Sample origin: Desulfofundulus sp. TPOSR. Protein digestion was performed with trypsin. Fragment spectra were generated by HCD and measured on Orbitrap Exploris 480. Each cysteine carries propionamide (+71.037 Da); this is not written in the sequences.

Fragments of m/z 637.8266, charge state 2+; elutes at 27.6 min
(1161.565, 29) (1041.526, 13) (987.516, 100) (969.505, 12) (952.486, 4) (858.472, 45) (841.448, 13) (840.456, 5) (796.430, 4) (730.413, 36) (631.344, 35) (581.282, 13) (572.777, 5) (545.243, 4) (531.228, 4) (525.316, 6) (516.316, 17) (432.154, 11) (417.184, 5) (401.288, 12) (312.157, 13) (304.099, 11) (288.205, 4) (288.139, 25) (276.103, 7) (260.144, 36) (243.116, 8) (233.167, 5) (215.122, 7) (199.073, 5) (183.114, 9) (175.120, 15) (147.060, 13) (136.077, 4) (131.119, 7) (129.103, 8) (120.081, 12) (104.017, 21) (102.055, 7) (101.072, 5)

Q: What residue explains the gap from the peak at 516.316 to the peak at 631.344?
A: Observed difference: 115.028. Matching residue: aspartate (D). Residue mass: 115.027.

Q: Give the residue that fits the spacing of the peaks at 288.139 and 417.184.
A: The spacing of 129.045 matches glutamine (Q) with deamidation, whose residue mass is 129.043.

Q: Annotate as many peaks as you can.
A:
101.072 → imm(Q)
175.120 → y1
260.144 → a2
276.103 → int. CQ(+0.98)-CO
288.139 → b2
288.205 → y2
304.099 → int. CQ(+0.98)
401.288 → y3
417.184 → b3
432.154 → int. CQ(+0.98)Q
516.316 → y4
531.228 → int. CQ(+0.98)QV
545.243 → b4
572.777 → y9-NH3^2
581.282 → y9^2
631.344 → y5
730.413 → y6
840.456 → y7-H2O
841.448 → y7-NH3
858.472 → y7
969.505 → y8-H2O
987.516 → y8
1161.565 → y9

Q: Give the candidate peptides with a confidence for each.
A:
1. ICQ(+0.98)QVDDLIR: almost certain, 99%

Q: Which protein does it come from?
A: Thymidylate synthase (SAMN02745219_02458, A0A1M6IZ61, Desulfofundulus thermosubterraneus), residues 119 to 128.

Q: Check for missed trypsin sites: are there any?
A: None present.

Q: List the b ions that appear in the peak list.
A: b2, b3 and b4.

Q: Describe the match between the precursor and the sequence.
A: +3.9 ppm, based on a calculated m/z of 637.8241.